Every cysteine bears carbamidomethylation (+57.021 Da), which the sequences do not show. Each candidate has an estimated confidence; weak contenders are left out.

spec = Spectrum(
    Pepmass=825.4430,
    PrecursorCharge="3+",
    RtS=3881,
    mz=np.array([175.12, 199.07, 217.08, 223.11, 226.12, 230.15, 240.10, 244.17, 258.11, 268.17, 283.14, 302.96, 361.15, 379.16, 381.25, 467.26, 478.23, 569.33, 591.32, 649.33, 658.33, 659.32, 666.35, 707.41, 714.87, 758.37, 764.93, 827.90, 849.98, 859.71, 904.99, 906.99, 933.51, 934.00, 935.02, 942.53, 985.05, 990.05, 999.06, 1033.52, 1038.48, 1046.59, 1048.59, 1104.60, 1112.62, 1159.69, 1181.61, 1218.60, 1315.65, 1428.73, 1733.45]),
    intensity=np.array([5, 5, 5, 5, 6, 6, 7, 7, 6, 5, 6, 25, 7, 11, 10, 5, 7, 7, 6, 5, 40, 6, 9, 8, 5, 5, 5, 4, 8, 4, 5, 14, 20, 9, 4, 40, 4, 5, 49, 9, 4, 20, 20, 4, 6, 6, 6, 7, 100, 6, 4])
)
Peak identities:
y1: 175.12
y5: 758.37
y7: 1033.52
y9: 1218.60
y10: 1315.65
y10^2: 658.33
y11: 1428.73
y11^2: 714.87
y15^2: 904.99
b2: 230.15
b6: 666.35
b9: 933.51
b9^2: 467.26
b10: 1046.59
b11: 1159.69
b6-NH3: 649.33
b16-H2O^2: 849.98
QE-H2O internal: 240.10
QE internal: 258.11
PVA internal: 268.17
PGQ internal: 283.14
PVAL internal: 381.25
First choice: TKVSSYPVALIPGQFQEYYKR
Match probability: 90%
Theoretical neutral mass: 2473.3005 Da; Error: +2.7 ppm; Intensity explained: 51%; Bond coverage: 9 of 20; From protein: PHD finger protein 10 (PHF10, Q8WUB8); Location: 248-268; Organism: Homo sapiens; Residues whose order the peaks leave open: T1-K2, V3-Y6, P7-A9, G13-Q14, F15-Q16, E17-K20

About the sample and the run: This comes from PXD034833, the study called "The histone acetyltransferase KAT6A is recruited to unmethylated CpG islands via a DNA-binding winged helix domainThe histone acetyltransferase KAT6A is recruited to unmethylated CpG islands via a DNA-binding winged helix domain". Species: Homo sapiens. Conditions of this sample: strain: HEK293; material: cells; extract: FLAG immunoprecipitation. The digestion used trypsin. Spectra were acquired by HCD fragmentation; the instrument was Q Exactive HF.